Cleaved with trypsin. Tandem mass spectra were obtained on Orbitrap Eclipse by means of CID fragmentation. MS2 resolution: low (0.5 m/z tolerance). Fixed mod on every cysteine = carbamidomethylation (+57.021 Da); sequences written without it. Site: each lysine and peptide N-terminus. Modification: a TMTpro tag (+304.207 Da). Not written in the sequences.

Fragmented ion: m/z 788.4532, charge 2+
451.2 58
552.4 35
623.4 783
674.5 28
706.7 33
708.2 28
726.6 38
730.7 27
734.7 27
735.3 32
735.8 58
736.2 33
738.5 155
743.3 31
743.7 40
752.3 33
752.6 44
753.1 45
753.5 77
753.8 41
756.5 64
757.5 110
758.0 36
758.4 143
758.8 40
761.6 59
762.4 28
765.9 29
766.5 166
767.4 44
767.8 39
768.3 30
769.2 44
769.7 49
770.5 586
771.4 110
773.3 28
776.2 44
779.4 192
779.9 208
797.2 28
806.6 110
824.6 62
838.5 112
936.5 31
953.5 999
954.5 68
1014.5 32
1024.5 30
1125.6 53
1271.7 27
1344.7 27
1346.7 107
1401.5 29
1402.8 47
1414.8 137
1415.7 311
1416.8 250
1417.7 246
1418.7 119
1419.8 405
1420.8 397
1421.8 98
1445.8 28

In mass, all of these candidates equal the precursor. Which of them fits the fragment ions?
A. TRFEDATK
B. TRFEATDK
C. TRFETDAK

A
Totals of matched b and y ions: 9 for A, 5 for B and 5 for C.

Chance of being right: 95%
Peaks accounted for:
953.5,b5
623.4,y3
779.4,precursor-H2O(2+)
738.5,y4
838.5,b4
954.5,b5 M+1
451.2,y1
1125.6,b7
552.4,y2
1014.5,y6
936.5,b5-NH3
1024.5,b6